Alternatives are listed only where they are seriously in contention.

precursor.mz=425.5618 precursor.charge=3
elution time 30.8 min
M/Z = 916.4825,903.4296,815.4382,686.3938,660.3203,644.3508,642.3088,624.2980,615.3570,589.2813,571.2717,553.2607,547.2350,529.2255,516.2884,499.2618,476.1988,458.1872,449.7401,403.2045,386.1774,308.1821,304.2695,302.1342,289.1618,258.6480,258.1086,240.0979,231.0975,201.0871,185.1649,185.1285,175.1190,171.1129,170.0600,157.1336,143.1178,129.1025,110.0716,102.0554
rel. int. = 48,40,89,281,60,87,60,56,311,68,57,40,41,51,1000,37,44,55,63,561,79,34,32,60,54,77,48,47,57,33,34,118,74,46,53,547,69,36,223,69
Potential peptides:
#1 AISSTEAVLNNR: 99%
PTMs: none | Molecular formula: C52H91N17O20 | Calculated mass: 1273.6626 Da | Precursor error: +0.7 ppm | Matched intensity: 82% | Bond coverage: 9 of 11 | Stretches of unproven order: A1-I2
What each peak is:
y1: 175.1190
y2: 289.1618
y3: 403.2045
y4: 516.2884
y4^2+: 258.6480
y5: 615.3570
y5^2+: 308.1821
y6: 686.3938
y7: 815.4382
y8: 916.4825
b2: 185.1285
b6: 589.2813
b7: 660.3203
y3-17: 386.1774
y4-17: 499.2618
y8-18^2+: 449.7401
b6-18: 571.2717
b7-18: 642.3088
a2: 157.1336
int. AV-28: 143.1178
int. AV: 171.1129
int. EA: 201.0871
int. TE: 231.0975
int. TEA: 302.1342
Imm-E: 102.0554

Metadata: Sample: Homo sapiens. Conditions of this sample: strain: U2OS; material: cells; extract: SUMO-modified peptides enriched; method: Q Exactive HF, fractionated; fraction: fraction 3. Protease: trypsin. Spectra were acquired by HCD fragmentation.